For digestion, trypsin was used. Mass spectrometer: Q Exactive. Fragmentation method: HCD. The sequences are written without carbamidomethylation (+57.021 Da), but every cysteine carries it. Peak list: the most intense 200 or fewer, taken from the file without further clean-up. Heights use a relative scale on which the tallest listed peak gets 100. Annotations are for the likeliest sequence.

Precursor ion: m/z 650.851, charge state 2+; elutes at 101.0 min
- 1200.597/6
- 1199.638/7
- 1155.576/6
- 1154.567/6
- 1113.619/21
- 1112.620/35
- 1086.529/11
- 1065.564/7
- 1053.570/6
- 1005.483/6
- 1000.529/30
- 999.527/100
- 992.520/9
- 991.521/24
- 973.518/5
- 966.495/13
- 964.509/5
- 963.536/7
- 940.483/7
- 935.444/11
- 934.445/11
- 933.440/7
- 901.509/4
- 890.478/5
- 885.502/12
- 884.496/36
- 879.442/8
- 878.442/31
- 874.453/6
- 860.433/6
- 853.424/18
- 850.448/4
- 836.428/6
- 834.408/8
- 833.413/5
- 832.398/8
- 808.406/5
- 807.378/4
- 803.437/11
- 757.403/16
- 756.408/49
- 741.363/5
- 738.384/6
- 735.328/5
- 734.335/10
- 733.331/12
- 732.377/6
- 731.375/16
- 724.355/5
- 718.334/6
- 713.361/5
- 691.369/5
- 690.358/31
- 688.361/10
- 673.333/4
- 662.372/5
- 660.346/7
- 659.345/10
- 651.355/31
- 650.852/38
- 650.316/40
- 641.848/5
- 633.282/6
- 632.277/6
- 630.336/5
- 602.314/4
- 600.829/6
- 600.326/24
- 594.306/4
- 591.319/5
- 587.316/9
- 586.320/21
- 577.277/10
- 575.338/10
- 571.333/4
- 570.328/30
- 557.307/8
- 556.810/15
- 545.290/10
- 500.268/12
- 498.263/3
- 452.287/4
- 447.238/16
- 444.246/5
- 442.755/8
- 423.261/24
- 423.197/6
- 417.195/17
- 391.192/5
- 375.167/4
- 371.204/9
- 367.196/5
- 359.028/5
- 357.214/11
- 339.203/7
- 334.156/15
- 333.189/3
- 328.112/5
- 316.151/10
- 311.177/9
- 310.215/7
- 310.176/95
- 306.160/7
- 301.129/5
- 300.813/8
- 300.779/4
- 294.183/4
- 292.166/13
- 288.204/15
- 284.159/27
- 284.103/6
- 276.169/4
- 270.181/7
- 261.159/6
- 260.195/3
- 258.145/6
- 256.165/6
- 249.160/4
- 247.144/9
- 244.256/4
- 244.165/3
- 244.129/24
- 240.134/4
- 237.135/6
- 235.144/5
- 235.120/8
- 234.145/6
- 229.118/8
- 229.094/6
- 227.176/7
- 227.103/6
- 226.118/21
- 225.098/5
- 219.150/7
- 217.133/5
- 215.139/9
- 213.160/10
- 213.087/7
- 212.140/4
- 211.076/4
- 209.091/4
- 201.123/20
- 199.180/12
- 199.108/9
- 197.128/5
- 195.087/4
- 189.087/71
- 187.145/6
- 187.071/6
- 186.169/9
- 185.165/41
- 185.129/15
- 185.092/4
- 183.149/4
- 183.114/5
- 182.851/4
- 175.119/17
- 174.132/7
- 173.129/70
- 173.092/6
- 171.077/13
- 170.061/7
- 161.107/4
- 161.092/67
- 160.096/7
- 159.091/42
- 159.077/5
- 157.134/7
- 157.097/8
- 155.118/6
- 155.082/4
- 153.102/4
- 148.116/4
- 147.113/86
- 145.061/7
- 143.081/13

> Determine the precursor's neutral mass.
1299.687 Da = 2 × (m/z − 1.00728).

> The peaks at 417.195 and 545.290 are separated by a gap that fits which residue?
Subtraction gives 128.095, which matches the residue mass of lysine (K) (128.095).

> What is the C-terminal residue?
Lysine (K)

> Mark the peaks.
147.113 is y1; 148.116 is y1 isotope; 159.091 is Imm-W; 160.096 is Imm-W isotope; 161.092 is a2; 171.077 is b2-H2O; 173.129 is internal SI-CO; 174.132 is internal SI-CO isotope; 183.114 is internal SI-H2O; 189.087 is b2; 201.123 is internal SI; 229.118 is internal ID; 244.129 is internal DK; 261.159 is internal FL; 284.159 is b3-H2O; 292.166 is y2-H2O; 306.160 is internal WF-CO; 310.176 is y2; 311.177 is y2 isotope; 316.151 is internal SID; 334.156 is internal WF; 357.214 is internal IDK; 417.195 is b4; 423.261 is y3; 442.755 is y6++; 444.246 is internal SIDK; 447.238 is internal WFL; 500.268 is y7++; 545.290 is b5; 556.810 is y8++; 557.307 is y8++ isotope; 570.328 is y4; 571.333 is y4 isotope; 577.277 is internal DKWF; 591.319 is y9-H2O++; 600.326 is y9++; 600.829 is y9++ isotope; 641.848 is precursor-H2O++; 650.852 is precursor++; 651.355 is precursor++ isotope; 713.361 is b6-H2O; 731.375 is b6; 732.377 is b6 isotope; 756.408 is y5; 850.448 is a7; 860.433 is b7-H2O; 878.442 is b7; 879.442 is b7 isotope; 884.496 is y6; 885.502 is y6 isotope; 973.518 is b8-H2O; 991.521 is b8; 992.520 is b8 isotope; 999.527 is y7; 1000.529 is y7 isotope; 1112.620 is y8; 1113.619 is y8 isotope; 1199.638 is y9

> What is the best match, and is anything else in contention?
TSIDKWFLYK, probability 99%

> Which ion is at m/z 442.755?
Peak at m/z 442.755, assigned y6++: the last 6 residues (KWFLYK), charge 2+.